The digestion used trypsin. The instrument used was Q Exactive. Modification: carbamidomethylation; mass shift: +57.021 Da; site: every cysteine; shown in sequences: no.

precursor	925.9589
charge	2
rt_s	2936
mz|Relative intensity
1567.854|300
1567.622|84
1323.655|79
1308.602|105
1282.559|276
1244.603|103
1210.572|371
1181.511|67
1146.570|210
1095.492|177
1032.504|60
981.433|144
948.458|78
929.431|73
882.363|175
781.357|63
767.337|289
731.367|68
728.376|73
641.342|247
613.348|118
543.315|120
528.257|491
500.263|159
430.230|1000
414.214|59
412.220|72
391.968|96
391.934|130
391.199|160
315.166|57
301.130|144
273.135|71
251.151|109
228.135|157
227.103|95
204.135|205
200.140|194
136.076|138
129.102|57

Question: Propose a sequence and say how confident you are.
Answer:
- NLYHLSYGM[Oxidation]VNLPEGK [firm]

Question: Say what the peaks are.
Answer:
y2: 204.14
y4: 430.23
y5: 543.32
y11: 1210.57
y12: 1323.66
b2: 228.14
b3: 391.20
b4: 528.26
b5: 641.34
b6: 728.38
b8: 948.46
b9: 1095.49
b11: 1308.60
y1-H2O: 129.10
y3-H2O: 315.17
y4-H2O: 412.22
b11-CH4SO: 1244.60
a2: 200.14
a4: 500.26
a5: 613.35
int PE: 227.10
int HL: 251.15
int YH-CO: 273.14
int YH: 301.13
int LYH: 414.21
Y immonium: 136.08

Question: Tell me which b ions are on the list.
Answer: b2, b3, b4, b5, b6, b8, b9 and b11.